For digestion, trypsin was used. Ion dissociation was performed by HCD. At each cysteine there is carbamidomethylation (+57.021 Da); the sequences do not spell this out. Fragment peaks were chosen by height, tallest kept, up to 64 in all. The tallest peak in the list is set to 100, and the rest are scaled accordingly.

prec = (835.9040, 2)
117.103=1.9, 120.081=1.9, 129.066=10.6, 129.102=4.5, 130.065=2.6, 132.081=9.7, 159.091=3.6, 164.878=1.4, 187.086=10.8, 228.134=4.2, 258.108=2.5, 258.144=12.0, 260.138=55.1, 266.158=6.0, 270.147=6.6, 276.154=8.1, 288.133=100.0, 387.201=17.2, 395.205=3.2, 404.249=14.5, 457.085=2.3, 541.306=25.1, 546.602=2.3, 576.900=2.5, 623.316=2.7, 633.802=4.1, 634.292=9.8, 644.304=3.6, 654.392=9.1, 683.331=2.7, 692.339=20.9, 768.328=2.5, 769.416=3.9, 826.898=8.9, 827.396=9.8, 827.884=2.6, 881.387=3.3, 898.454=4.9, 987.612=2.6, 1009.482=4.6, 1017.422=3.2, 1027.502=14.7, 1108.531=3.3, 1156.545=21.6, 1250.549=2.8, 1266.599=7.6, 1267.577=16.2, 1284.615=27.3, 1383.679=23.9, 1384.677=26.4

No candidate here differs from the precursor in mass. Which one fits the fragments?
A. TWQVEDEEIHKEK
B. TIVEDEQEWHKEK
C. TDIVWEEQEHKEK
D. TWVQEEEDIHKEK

Selected: D, TWVQEEEDIHKEK. In terms of matched b and y ions, the counts are 13 for A, 5 for B, 5 for C and 16 for D.

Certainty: very strong, 99%
Fragment annotation:
mz,ion
288.133,b2
260.138,a2
1284.615,y10
1384.677,y11 13C
541.306,y4
1383.679,y11
1156.545,y9
692.339,y11 2+
387.201,b3
1027.502,y8
404.249,y3
258.144,y2-H2O
827.396,prec-NH3 2+
634.292,b10 2+
654.392,y5
826.898,prec-H2O 2+
276.154,y2
1266.599,y10-H2O
266.158,HK internal
898.454,y7
1009.482,y8-H2O
129.102,y1-H2O
228.134,VQ internal
633.802,y10-H2O 2+
769.416,y6
159.091,Imm-W
644.304,b5
395.205,HKE internal
1017.422,b8
683.331,y11-H2O 2+
258.108,QE internal